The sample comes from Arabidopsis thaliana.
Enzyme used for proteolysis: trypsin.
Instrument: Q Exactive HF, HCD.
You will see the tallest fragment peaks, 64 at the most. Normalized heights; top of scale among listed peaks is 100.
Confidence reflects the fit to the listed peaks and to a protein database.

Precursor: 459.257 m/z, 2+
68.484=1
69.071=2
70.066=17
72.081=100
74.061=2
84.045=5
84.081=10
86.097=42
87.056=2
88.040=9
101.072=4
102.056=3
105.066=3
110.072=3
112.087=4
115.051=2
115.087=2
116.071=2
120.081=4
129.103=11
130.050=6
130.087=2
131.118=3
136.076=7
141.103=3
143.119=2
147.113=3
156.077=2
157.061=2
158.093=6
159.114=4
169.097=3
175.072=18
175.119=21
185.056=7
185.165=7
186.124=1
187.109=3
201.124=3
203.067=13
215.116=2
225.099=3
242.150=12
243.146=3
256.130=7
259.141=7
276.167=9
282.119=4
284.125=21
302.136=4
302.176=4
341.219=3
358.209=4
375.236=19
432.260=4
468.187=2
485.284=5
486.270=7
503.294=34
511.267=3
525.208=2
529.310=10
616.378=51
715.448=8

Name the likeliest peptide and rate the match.
DSVLQVTR
Estimated probability: 99%

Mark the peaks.
y1	175.119
y2	276.167
y3	375.236
y4	503.294
y5	616.378
y6	715.448
b2	203.067
b3	302.136
y1-17	158.093
y2-17	259.141
y3-17	358.209
y4-18	485.284
y4-17	486.270
y4-18^2	243.146
b2-18	185.056
b3-18	284.125
a1	88.040
a2	175.072
int. SV-28	159.114
int. SV-18	169.097
int. SV	187.109
int. VT	201.124
int. LQ	242.150
int. VLQ	341.219
immonium V	72.081
immonium T	74.061
immonium Q-17	84.045
immonium L/I	86.097
immonium Q	101.072
immonium R-17	112.087